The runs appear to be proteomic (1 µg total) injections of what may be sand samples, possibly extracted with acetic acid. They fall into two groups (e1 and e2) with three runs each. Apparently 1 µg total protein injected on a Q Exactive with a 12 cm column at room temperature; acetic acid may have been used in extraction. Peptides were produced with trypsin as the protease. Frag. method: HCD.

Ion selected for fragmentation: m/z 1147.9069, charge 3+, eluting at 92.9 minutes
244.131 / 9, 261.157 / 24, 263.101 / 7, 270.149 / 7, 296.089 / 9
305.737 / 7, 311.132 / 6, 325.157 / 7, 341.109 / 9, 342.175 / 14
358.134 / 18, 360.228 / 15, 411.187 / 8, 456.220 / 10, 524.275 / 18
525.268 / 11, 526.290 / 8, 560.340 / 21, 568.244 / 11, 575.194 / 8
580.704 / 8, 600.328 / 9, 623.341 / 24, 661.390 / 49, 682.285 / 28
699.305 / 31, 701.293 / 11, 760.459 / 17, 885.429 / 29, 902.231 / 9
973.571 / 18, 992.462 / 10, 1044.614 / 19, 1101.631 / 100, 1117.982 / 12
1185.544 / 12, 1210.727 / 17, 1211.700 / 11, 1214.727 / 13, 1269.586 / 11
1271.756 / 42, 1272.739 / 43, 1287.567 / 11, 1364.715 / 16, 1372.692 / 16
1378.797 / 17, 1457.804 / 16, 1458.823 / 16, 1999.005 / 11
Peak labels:
  244.13 y2-17
  261.16 y2
  341.11 b4-17
  358.13 b4
  360.23 y3
  411.19 PPES internal
  524.28 PPESL internal
  526.29 PESLV internal
  560.34 y5
  568.24 b6-17
  623.34 PPESLV internal
  661.39 y6
  682.29 b7-17
  699.31 b7
  760.46 y7
  973.57 y9
  1044.61 y10
  1101.63 y11
  1214.73 y12
  1271.76 y13
  1457.80 y14
Ranking: {"DQGGINNPPESLVFDGENTWGIGANVVTSLVNK": "90%"}
Mods: none
Chemical formula: C150H233N41O52
Monoisotopic mass: 3440.6848 Da
Observed mass: 3440.699 Da
Stretches of unproven order: D1-G4, I5-N7, P8-T19, N25-V26, S29-L30, N32-K33